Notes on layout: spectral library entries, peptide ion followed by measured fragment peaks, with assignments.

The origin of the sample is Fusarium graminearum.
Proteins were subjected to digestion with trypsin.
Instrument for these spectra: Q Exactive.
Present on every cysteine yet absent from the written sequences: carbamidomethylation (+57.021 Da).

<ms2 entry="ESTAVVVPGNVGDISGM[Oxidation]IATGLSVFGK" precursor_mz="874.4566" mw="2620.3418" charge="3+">
<mzs>185.898 186.124 191.023 193.519 199.145 200.609 204.134 207.177 227.104 229.119 235.143 242.114 244.167 254.147 263.141 264.098 269.125 269.150 270.181 272.162 282.110 292.096 300.119 304.164 340.198 341.183 351.203 352.428 353.147 359.194 366.448 368.195 369.180 371.157 389.167 399.225 408.189 425.213 440.254 443.213 450.276 452.215 457.163 458.257 460.241 470.227 477.214 482.085 488.237 494.233 522.231 523.213 537.305 540.242 542.285 551.282 559.300 569.294 583.295 587.305 598.357 599.352 626.016 636.304 650.377 653.326 668.364 669.376 686.375 707.414 740.364 808.459 824.449 879.495 936.496 937.512 959.500 960.484 968.491 992.591 993.549 1018.518 1057.505 1128.556 1132.628 1196.642 1202.889 1219.670 1230.359 1276.610 1283.664 1396.760 1568.802</mzs>
<intensities>7 11 7 6 11 6 39 6 9 7 8 8 10 9 10 11 50 9 13 12 12 10 21 12 19 10 74 9 15 19 8 24 9 47 32 9 11 14 16 13 10 18 9 12 19 48 9 9 65 13 15 13 40 65 15 27 11 53 11 68 33 17 11 15 11 17 15 11 30 49 11 55 44 100 29 34 21 15 72 48 12 12 24 16 18 28 12 33 13 16 45 14 34</intensities>
<assignment>"" "y2-H2O+" "" "" "internal VV" "" "y2+" "" "" "internal DI" "" "" "" "" "" "" "internal PGN" "" "internal AVV" "internal TAV" "" "internal SGM[Oxidation]" "b3-H2O+" "internal VFG" "" "" "y3+" "" "" "internal STAV" "" "internal VPGN" "" "b4-H2O+" "b4+" "" "" "internal PGNVG" "y9++" "" "y4+" "" "" "" "a5+" "b5-H2O+" "" "" "b5+" "" "" "" "y5+" "internal PGNVGD" "" "" "" "b6-H2O+" "" "b6+" "" "" "" "" "" "" "b7-H2O+" "" "b7+" "y7+" "" "y8+" "" "y9+" "b10-H2O+" "" "y20-H2O++" "" "y20++" "y10+" "" "" "" "" "" "y12+" "" "y13-CH4SO+" "" "" "y13+" "y14+" "y16+"</assignment>
</ms2>
Reliability: secure

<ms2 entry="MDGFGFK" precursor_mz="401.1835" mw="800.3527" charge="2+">
<mzs>56.051 59.338 61.012 70.066 72.082 73.299 74.061 84.045 84.082 85.012 86.097 87.643 101.072 104.054 110.072 115.087 120.073 120.081 126.056 129.103 130.087 145.032 145.061 147.113 148.955 166.966 173.076 174.059 175.120 177.103 183.880 201.070 201.124 202.053 205.097 208.977 218.151 219.080 221.130 222.130 240.949 247.076 253.844 262.120 274.121 275.102 276.171 290.113 294.181 302.116 304.097 320.126 320.508 351.203 359.135 377.145 381.194 387.132 422.172 434.724 496.223 498.273 517.308 524.214 555.293 652.310 653.305 670.321</mzs>
<intensities>45 1 14 2 5 1 8 2 9 2 18 1 2 100 2 2 2 27 3 17 8 1 1 18 8 3 1 9 1 7 1 11 2 2 4 37 2 8 5 1 1 6 1 6 1 2 2 2 10 2 2 6 1 20 1 7 3 3 2 1 2 4 1 1 16 3 2 18</intensities>
<assignment>"" "" "" "" "" "" "" "" "imm. K-NH3" "" "" "" "" "imm. M" "" "" "" "imm. F" "" "y1-H2O+" "y1-NH3+" "" "" "y1+" "" "" "" "" "" "internal GF-CO" "" "" "" "" "internal GF" "" "" "a2+" "" "" "" "b2+" "" "internal GFG" "" "" "y2-H2O+" "" "y2+" "" "b3+" "internal DGF" "" "y3+" "" "internal DGFG" "" "" "" "" "" "y4+" "" "" "y5+" "y6-H2O+" "" "y6+"</assignment>
</ms2>
Reliability: secure